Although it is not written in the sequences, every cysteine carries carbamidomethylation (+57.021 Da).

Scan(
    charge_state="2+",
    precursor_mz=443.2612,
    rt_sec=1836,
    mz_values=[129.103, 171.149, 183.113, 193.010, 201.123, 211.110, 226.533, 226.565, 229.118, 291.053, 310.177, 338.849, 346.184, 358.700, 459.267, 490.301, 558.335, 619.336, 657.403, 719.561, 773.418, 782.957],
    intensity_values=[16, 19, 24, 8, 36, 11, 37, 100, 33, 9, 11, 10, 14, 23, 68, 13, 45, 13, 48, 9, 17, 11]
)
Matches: {"EVVVLNGR": "99%"}
Formula: C38H68N12O12 | Error: -0.1 ppm | Share of listed intensity explained: 46% | Source protein: Purine nucleoside phosphorylase (SAMN02745226_00681, A0A1M7SAX8) | Taxon: Fervidobacterium gondwanense | Order not shown by the fragments: E1-V2, N6-R8
Peak annotations: a2+ at 201.12, b2-H2O+ at 211.11, b2+ at 229.12, b3-H2O+ at 310.18, y3+ at 346.18, y4+ at 459.27, y5+ at 558.34, y6+ at 657.40

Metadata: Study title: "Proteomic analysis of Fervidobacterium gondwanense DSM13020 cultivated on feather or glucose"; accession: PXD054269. The sample was sourced from Fervidobacterium gondwanense DSM 13020. Sample details: strain: DSM 13020; genome: CP126501. Protease used: trypsin. Instrument for these spectra: Orbitrap Exploris 480.